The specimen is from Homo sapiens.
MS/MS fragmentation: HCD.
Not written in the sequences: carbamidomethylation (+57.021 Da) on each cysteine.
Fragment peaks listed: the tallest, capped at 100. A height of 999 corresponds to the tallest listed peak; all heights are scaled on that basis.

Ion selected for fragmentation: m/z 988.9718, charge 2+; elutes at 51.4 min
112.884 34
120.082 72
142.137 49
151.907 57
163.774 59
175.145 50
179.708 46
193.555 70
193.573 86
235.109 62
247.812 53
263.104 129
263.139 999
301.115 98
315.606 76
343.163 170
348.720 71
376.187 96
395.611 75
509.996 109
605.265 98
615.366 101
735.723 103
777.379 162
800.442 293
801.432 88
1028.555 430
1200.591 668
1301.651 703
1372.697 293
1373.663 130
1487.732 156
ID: FDINDATGDLDANRPVPF
Confidence: 99%
Molecular formula: C87H129N23O30 | Precursor mass error: +0.7 ppm | Matched intensity: 77% | Cleavages seen: 10 of 17 | Source protein: Transformation/transcription domain-associated protein (TRRAP, Q9Y4A5) | Species: Homo sapiens | Neutral mass: 1975.929 Da | Residues the ladder does not order: F1-D2, G8-D9, L10-D11, A12-N13, R14-V16, P17-F18
Assignments: 263.139 y2; 615.366 y5; 800.442 y7; 1028.555 y9; 1200.591 y11; 1301.651 y12; 1372.697 y13; 1487.732 y14; 263.104 b2; 376.187 b3; 605.265 b5; 235.109 a2; 301.115 internal-NDA; 343.163 internal-DIN; 120.082 Imm-F